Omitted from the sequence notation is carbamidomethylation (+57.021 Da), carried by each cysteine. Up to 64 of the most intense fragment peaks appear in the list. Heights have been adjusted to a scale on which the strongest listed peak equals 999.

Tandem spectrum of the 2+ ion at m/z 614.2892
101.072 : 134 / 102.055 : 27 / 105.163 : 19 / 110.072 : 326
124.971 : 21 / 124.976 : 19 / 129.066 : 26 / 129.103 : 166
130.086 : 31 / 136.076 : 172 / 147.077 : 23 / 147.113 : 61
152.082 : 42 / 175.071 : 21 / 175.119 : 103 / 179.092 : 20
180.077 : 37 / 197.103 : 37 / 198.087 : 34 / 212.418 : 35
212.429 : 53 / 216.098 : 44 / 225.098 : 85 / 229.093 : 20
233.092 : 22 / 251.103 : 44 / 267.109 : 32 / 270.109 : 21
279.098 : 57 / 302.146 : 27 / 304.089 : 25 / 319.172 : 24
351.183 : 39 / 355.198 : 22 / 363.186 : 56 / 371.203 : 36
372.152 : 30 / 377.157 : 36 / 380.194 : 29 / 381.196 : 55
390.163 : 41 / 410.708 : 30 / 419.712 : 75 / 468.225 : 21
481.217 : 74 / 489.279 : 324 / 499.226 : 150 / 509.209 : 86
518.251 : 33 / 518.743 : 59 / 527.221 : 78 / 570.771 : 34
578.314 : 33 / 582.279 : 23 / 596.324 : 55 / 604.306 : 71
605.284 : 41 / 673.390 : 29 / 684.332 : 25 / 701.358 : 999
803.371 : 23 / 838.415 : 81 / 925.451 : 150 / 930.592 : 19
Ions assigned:
701.358 → y7
110.072 → H immonium
489.279 → y5
499.226 → a5
925.451 → y9
101.072 → Q immonium
175.119 → y1
509.209 → b5-H2O
225.098 → SH internal
838.415 → y8
527.221 → b5
419.712 → y8 2+
604.306 → y6
518.743 → y10-NH3 2+
216.098 → SQ internal
390.163 → b4
605.284 → precursor-H2O 2+
351.183 → y7 2+
197.103 → SH-CO internal
570.771 → y11 2+
198.087 → SQ-H2O internal
518.251 → y10-H2O 2+
372.152 → b4-H2O
410.708 → y8-H2O 2+
302.146 → y3-NH3
684.332 → y7-NH3
319.172 → y3
147.077 → a2
270.109 → PDG internal
175.071 → b2
Hits:
1. SSQSHPDGLSGR: 0.99
Modifications: none
Chemical formula: C48H78N18O20
Mass error: -0.1 ppm
Bond coverage: 9 of 11
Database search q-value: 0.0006
Species: Homo sapiens
Order not shown by the fragments: G8-L9, S10-G11

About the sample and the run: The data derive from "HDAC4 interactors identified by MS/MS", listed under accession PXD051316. Source organism: Homo sapiens. The study investigates how HDAC4 forms a complex with HDAC1/HDAC2 to deacetylate H2BK120 and support homologous recombination DNA repair, and how HDAC4 degradation contributes to senescence. For interactor discovery, GFP-tagged HDAC4 was pulled down from leiomyosarcoma cell lysates with GFP-Trap beads (V5-Trap beads as control) and the co-purified proteins were identified by LC-MS/MS. Conditions of this sample: strain: SK-LMS-1; material: cell lysate; genotype: HDAC4-GFP expression; treatment: HDAC4-GFP pull-down (GFP-Trap beads); extract: immunoprecipitate, in-gel trypsin digest; method: nano LC-MS/MS, Top20 data-dependent acquisition. Proteins were digested with trypsin. Note that fragmentation was by HCD.